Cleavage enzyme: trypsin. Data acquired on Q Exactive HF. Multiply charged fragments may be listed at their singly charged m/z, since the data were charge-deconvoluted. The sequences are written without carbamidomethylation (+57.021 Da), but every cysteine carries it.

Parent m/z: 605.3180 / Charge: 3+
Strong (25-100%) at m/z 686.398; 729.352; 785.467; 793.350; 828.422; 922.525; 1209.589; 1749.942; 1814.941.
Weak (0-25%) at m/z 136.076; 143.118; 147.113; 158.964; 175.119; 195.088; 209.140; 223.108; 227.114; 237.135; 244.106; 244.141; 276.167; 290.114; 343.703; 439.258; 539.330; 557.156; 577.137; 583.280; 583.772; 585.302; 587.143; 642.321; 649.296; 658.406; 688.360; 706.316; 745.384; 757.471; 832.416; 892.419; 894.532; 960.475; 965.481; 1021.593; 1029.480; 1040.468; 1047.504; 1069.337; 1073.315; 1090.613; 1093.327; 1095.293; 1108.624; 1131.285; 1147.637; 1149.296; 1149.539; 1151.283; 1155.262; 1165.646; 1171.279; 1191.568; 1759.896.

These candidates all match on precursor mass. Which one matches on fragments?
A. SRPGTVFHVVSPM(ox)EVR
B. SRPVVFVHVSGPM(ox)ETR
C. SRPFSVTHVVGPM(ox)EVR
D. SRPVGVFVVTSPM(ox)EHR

Answer: B
Matched b and y ion counts: 3 for A, 16 for B, 2 for C and 2 for D.

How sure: 99%
Explained peaks: 785.467 is b7; 922.525 is b8; 729.352 is y7-64; 793.350 is y7; 686.398 is b6; 828.422 is y8-64; 757.471 is a7; 892.419 is y8; 1029.480 is y9; 1021.593 is b9; 965.481 is y9-64; 1108.624 is b10; 642.321 is y6-64; 894.532 is a8; 276.167 is y2; 539.330 is b5; 706.316 is y6; 227.114 is b2-17; 237.135 is internal VH; 244.141 is b2; 175.119 is y1; 209.140 is internal VH-28; 1165.646 is b11; 1090.613 is b10-18; 649.296 is y5; 1147.637 is b11-18; 658.406 is a6; 585.302 is y5-64; 343.703 is b6(2+)